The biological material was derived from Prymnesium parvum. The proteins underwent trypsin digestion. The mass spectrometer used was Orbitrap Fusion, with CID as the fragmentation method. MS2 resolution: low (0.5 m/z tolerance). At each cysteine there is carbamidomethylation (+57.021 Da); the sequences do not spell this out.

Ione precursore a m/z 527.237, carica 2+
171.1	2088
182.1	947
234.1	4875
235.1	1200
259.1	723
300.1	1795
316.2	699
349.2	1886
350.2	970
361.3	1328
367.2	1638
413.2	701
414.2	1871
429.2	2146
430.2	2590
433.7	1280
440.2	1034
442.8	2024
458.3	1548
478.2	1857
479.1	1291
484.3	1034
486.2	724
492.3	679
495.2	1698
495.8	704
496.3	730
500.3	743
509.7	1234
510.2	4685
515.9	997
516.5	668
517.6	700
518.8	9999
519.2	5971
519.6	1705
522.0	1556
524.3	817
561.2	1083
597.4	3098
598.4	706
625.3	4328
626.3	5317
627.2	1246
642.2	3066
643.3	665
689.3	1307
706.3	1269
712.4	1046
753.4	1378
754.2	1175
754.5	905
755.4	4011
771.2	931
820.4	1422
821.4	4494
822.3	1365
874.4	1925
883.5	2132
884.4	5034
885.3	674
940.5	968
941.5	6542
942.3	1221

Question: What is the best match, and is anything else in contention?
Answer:
1. LGEEFEDSK [very strong, 99%]

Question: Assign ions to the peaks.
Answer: [(171.1, "b2"), (234.1, "y2"), (300.1, "b3"), (349.2, "y3"), (429.2, "b4"), (478.2, "y4"), (625.3, "y5"), (754.2, "y6"), (820.4, "b7"), (883.5, "y7"), (940.5, "y8")]